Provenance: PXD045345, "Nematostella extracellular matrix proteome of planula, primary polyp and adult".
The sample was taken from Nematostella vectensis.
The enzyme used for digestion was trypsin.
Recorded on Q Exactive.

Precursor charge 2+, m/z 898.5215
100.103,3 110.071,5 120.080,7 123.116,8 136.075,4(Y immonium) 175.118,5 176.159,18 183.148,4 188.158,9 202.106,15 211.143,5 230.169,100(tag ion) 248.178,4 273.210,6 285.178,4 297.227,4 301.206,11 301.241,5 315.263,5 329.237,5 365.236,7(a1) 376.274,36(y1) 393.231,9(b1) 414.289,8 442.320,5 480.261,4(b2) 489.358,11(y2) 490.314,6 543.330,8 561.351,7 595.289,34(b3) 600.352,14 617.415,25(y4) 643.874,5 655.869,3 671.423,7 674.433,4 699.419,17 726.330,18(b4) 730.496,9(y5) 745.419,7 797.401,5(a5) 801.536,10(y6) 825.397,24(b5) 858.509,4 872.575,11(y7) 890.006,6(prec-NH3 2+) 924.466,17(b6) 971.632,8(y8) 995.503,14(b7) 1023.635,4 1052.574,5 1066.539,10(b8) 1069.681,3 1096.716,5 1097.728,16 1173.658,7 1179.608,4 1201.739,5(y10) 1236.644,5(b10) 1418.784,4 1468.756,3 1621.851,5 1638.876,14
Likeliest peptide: (+229.16)-YSDMVVAAIGALK(+229.16)
How sure: almost certain, 99%
Elemental formula: C76[13C]8H140N16[15N]2O22S; Monoisotopic mass: 1795.0319 Da; Mass error: -1.9 ppm; Backbone bonds with an ion: 12 of 12; Precursor neutral mass: 1795.028 Da; Order not fixed by the main ion series: none